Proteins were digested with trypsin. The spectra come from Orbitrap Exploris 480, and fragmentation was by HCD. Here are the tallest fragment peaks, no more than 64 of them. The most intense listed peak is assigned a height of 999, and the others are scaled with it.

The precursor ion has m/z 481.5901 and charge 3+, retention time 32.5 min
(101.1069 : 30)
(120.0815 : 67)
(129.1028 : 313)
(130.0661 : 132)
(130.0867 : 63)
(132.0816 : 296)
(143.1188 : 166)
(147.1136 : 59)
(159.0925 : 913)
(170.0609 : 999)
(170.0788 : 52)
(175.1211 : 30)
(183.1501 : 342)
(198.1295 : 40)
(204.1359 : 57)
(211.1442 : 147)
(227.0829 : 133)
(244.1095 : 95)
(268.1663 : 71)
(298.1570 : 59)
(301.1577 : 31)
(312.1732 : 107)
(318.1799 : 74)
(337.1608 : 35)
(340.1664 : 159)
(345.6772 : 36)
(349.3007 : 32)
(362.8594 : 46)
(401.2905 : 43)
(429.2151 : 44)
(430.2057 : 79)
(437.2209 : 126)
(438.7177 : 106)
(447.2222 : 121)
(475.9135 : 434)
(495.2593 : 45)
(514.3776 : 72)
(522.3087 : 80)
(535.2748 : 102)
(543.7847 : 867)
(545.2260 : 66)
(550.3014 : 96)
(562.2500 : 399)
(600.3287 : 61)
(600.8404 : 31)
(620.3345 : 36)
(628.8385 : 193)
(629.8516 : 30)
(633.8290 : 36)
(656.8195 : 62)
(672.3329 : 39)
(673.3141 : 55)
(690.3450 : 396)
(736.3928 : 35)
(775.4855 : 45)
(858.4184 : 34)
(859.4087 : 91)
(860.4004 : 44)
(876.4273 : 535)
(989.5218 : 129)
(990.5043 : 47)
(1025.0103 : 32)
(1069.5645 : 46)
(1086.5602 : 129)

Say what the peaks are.
ion	m/z
K immonium	101.1069
y1-18	129.1028
y1-17	130.0867
y1	147.1136
W immonium	159.0925
internal LP-28	183.1501
y2	204.1359
internal LP	211.1442
b2	244.1095
internal GLP	268.1663
y3	318.1799
y6-17^2	337.1608
y6^2	345.6772
y9^3	362.8594
y4-18	429.2151
y7-17^2	430.2057
y7^2	438.7177
y4	447.2222
parent-17^3	475.9135
y8^2	495.2593
y9-17^2	535.2748
y9^2	543.7847
y5-17	545.2260
y5	562.2500
y10^2	600.3287
y11^2	628.8385
y6-18	672.3329
y6-17	673.3141
y6	690.3450
y7-18	858.4184
y7	876.4273
y9	1086.5602

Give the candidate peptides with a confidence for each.
WGLPIWKDENGK (99%)